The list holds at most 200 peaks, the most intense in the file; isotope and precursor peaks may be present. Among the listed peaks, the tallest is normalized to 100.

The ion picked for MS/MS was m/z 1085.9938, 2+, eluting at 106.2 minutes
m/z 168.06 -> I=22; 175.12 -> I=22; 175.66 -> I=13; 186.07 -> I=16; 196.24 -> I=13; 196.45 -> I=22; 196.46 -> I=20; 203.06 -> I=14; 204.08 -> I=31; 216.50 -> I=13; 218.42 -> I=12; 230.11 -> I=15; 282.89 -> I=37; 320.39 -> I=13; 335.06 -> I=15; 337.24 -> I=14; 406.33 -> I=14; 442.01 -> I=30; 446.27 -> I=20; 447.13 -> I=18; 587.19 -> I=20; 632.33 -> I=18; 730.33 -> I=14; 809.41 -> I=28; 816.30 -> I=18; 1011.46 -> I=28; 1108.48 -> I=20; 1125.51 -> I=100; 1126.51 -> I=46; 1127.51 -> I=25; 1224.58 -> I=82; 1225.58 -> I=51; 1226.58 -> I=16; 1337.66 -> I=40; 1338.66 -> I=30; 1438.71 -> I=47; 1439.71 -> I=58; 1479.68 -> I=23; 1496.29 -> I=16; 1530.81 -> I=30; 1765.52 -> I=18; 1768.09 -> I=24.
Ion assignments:
m/z 175.12: y1 +R
m/z 446.27: y4 +GLT
m/z 809.41: y7 +EFS
m/z 1011.46: y9 +SD
m/z 1125.51: y10 +N
m/z 1224.58: y11 +V
m/z 1337.66: y12 +L
m/z 1438.71: y13 +T
m/z 203.06: b2 +SD
m/z 447.13: b4 +ED
m/z 1108.48: y10-NH3
m/z 587.19: b6-H2O
m/z 816.30: b8-H2O
m/z 230.11: int. TQ
m/z 1126.51: y10+i
m/z 1127.51: y10+2i
m/z 1225.58: y11+i
m/z 1226.58: y11+2i
m/z 1338.66: y12+i
m/z 1439.71: y13+i
Candidates, best first:
1) SDEDGTQTLVNSDEFSGLTR 99%
Calculated monoisotopic mass: 2169.9662 Da
Precursor mass error: +3.2 ppm
Matched intensity: 62%
Cleavages seen: 10 of 19
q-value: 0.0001
Order taken from the database: S1-D2, E3-D4, G5-Q7, S12-D13, E14-S16, G17-T19

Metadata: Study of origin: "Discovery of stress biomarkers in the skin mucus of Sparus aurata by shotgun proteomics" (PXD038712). Source organism: Sparus aurata. Recorded for this sample: material: skin mucus; treatment: hypoxia. Protease: trypsin. Spectra were acquired on Q Exactive.